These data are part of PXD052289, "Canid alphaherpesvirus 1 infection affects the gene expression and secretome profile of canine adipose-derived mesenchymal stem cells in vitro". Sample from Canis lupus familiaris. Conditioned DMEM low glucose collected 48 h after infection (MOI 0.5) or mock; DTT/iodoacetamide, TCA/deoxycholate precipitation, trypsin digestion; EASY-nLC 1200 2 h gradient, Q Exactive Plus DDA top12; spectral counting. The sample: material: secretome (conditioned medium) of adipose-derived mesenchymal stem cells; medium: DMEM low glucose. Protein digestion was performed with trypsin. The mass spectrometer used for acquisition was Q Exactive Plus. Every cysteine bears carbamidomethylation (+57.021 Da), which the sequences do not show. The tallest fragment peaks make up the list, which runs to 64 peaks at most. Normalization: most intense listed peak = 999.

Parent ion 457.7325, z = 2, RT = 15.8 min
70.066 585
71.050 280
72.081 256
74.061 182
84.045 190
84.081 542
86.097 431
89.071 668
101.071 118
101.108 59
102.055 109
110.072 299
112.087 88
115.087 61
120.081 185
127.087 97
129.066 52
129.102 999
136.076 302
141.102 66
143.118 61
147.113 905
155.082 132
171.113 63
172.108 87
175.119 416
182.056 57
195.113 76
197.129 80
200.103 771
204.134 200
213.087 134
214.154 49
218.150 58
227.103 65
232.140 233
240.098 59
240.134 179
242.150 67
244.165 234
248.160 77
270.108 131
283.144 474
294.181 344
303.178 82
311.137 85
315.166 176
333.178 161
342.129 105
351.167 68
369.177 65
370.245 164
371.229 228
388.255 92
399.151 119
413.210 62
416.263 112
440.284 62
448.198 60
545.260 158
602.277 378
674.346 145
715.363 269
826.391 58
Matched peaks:
imm(P) 70.066
imm(E-H2O) 84.045
imm(K-NH3) 84.081
imm(L/I) 86.097
imm(Q) 101.071
imm(K) 101.108
imm(E) 102.055
y1-H2O 129.102
y1 147.113
a2 172.108
b2 200.103
y2 204.134
int(GPD) 270.108
y3-H2O 315.166
y3 333.178
int(PDE) 342.129
int(GPDE) 399.151
y8-H2O++ 413.210
y5 545.260
y6 602.277
y7 715.363
y8-NH3 826.391
Peptide call: AQLGPDEGK
Estimated probability: 99%
PTMs: none
Theoretical neutral mass: 913.4505 Da
Intensity explained: 50%
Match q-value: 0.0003
Species: Canis lupus
Measured neutral mass: 913.450 Da